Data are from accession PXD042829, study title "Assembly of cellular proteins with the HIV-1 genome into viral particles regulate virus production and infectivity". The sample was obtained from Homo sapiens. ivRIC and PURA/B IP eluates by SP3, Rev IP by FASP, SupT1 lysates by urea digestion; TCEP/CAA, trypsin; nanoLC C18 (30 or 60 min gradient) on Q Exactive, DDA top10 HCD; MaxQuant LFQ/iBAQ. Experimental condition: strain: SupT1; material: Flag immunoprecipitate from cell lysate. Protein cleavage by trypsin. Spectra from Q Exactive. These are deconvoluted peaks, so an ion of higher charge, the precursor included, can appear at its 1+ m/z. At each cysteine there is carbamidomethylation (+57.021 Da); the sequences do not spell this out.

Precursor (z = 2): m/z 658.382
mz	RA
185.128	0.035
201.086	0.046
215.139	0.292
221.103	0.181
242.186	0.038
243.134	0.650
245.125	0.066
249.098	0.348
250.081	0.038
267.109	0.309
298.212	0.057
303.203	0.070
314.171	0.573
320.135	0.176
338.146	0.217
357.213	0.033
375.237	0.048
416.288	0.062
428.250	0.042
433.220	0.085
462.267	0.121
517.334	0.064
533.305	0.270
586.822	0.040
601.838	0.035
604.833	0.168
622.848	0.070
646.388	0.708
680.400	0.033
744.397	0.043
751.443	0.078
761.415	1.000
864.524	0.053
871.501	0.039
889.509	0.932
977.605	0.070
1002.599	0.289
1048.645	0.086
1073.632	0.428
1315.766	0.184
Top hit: LEALKDLASLSR
ID confidence: 0.99
Modifications: none
Formula: C57H102N16O19
Calculated mass: 1314.7507 Da
Share of listed intensity explained: 72%
Backbone bonds with an ion: 9 of 11
Taxon: Homo sapiens
Order not fixed by the main ion series: L10-R12
Fragment matches:
mz,ion
761.42,y7
889.51,y8
646.39,y6
243.13,b2
314.17,b3
1073.63,y10
215.14,a2
1002.60,y9
533.31,y5
1315.77,p
462.27,y4
245.13,y2-NH3
375.24,y3
201.09,EA internal
428.25,ALKD internal
871.50,y8-H2O
242.19,LK internal
185.13,AL internal
601.84,y11^2
357.21,LKD internal